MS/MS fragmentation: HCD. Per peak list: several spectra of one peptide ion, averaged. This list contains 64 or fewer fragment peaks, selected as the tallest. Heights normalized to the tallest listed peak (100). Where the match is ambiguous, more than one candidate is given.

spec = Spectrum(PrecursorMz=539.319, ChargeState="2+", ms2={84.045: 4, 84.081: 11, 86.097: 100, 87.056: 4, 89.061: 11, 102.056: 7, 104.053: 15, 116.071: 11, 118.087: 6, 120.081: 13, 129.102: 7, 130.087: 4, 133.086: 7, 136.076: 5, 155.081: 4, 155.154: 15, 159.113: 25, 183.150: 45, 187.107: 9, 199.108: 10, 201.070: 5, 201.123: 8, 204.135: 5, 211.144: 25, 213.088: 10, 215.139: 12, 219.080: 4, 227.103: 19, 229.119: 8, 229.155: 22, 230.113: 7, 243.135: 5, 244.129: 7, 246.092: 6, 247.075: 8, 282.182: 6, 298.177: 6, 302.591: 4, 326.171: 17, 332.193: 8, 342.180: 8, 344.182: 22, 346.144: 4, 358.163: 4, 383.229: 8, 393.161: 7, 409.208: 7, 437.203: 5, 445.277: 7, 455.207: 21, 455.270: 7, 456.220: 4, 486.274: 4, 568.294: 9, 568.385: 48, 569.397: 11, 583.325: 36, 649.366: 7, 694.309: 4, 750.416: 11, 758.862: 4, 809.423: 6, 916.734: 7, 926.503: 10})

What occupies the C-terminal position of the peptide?
Lysine [K].

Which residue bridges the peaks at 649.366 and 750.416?
The step is 101.050; threonine (T) has residue mass 101.048 and matches it.

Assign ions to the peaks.
84.081 (imm K-NH3); 86.097 (imm L/I); 120.081 (imm F); 129.102 (y1-H2O); 130.087 (y1-NH3); 187.107 (y2-NH3); 204.135 (y2); 215.139 (b2); 332.193 (y4); 445.277 (y5); 649.366 (y7); 750.416 (y8)

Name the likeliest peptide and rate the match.
1) TLLTGFLGAGK	99%

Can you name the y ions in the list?
y2, y4, y5, y7 and y8.

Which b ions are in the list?
b2.

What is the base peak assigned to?
The signal at m/z 86.097 is annotated imm L/I: the immonium ion of leucine or isoleucine.